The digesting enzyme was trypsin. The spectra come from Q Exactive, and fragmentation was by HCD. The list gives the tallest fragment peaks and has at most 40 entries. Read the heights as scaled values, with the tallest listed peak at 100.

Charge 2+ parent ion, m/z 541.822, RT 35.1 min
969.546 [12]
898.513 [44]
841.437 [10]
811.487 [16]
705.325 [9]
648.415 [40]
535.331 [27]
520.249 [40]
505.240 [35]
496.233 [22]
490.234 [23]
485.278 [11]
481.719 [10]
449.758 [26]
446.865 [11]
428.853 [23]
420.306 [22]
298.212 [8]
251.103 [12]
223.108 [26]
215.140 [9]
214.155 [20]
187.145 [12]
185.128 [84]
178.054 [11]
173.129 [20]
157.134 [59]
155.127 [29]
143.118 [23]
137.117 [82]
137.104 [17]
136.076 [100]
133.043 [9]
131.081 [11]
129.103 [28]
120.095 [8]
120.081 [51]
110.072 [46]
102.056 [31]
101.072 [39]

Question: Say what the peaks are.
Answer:
420.306	y3 +K(+8)VR(+10)
535.331	y4 +D
648.415	y5 +L
811.487	y6 +Y
969.546	y8 +AS
485.278	y8 2+
185.128	b2 +LA
898.513	b8
449.758	b8 2+
157.134	a2
136.076	immonium Y

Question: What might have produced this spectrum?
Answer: LASYLDK(+8)VR(+10) [99%]